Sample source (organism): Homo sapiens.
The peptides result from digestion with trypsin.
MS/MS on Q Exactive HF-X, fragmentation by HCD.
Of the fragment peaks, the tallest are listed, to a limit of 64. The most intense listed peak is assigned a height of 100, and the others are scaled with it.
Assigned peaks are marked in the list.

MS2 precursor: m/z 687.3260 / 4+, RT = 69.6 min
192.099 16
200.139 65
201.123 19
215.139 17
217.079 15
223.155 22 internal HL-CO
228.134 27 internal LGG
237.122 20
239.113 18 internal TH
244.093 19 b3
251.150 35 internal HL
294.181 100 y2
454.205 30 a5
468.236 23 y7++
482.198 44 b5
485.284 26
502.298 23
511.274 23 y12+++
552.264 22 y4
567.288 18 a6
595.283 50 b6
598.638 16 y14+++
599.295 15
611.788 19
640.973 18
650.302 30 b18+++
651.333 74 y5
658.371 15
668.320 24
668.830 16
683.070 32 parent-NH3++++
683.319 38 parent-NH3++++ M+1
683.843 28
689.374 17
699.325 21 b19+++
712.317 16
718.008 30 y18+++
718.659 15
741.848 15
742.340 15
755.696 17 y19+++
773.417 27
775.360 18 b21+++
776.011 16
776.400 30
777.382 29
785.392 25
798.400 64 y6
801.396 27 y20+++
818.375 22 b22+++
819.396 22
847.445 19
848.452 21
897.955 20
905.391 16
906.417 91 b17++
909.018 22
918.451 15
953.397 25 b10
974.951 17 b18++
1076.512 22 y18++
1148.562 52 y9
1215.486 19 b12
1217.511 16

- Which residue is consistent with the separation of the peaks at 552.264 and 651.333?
  It works out to 99.069, which fits valine (V) (residue mass 99.068).

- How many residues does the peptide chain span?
  It contains 24 residues.

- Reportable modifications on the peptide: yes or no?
  Nope.

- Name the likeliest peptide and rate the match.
  1. AGDTHLGGEDFDNRLVNHFVEEFK (prob. 0.99)

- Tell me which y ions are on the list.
  y2, y4, y5, y6, y7, y9, y12, y14, y18, y19 and y20.

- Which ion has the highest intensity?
  m/z 294.181 is identified as y2, representing the last 2 residues (FK), charge 1+.